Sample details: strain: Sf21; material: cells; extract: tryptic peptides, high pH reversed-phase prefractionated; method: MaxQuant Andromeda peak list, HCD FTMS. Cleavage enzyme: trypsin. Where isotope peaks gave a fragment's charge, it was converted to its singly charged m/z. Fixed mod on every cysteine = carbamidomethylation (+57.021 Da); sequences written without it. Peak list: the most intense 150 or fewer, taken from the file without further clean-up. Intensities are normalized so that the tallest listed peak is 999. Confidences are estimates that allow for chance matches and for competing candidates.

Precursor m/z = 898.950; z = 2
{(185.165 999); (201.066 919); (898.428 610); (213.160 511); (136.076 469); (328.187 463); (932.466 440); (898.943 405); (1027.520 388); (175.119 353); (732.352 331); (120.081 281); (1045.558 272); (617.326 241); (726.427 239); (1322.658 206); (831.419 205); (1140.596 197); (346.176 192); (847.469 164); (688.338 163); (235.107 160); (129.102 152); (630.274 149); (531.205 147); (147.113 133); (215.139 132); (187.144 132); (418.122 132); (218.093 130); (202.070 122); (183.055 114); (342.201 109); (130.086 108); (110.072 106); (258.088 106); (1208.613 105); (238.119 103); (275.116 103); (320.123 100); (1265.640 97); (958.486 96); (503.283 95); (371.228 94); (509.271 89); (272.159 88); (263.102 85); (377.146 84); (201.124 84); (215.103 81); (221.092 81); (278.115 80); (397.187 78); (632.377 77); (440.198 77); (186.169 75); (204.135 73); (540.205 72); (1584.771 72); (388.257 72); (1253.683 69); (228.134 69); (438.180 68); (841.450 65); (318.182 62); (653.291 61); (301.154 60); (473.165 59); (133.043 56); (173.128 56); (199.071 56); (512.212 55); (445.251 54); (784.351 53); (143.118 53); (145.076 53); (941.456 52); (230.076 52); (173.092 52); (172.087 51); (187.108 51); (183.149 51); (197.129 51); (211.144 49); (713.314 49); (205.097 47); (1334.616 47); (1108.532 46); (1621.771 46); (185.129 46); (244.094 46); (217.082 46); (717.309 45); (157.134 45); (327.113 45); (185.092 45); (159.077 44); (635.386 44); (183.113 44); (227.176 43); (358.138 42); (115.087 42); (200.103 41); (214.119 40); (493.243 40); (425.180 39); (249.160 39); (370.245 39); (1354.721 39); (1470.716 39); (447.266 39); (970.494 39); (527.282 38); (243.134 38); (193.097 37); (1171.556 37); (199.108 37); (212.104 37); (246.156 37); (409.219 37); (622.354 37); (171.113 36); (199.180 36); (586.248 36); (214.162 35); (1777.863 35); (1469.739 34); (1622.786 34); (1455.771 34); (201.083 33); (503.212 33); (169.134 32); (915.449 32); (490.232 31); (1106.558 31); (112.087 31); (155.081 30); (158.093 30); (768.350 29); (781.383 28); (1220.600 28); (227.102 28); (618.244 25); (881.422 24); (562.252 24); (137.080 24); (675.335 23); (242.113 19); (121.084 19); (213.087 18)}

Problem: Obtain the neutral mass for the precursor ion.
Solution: (m/z − 1.00728) × 2 = 1795.885 Da.

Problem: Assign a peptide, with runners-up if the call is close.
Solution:
#1 LVDFGGYLTVDNDQLK | fairly high

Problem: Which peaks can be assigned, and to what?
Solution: 120.081 (imm. F), 121.084 (imm. F isotope), 129.102 (y1-H2O), 130.086 (y1-NH3), 136.076 (imm. Y), 137.080 (imm. Y isotope), 147.113 (y1), 185.165 (a2), 186.169 (a2 isotope), 213.160 (b2), 214.162 (b2 isotope), 278.115 (int(GGY)), 320.123 (int(DFG)), 328.187 (b3), 358.138 (int(NDQ)), 370.245 (y3-H2O), 371.228 (y3-NH3), 377.146 (int(DFGG)), 388.257 (y3), 425.180 (int(FGGY)), 473.165 (int(DNDQ)), 503.283 (y4), 617.326 (y5), 732.352 (y6), 831.419 (y7), 915.449 (y8-NH3), 932.466 (y8), 1045.558 (y9), 1208.613 (y10), 1265.640 (y11), 1322.658 (y12), 1469.739 (y13)

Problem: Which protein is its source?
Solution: A-kinase anchor protein 1, mitochondrial (LOC118266851, A0A2H1WNS6, Spodoptera frugiperda), residues 494 to 509; it is shared, with other genes numbering 1.

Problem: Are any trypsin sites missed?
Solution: No site was missed.

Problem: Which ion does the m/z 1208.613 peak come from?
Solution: The ion at m/z 1208.613 is y10, corresponding to the last 10 residues (YLTVDNDQLK), charge 1+.

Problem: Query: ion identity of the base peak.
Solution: m/z 185.165: a2, the first 2 residues (LV), charge 1+, minus CO.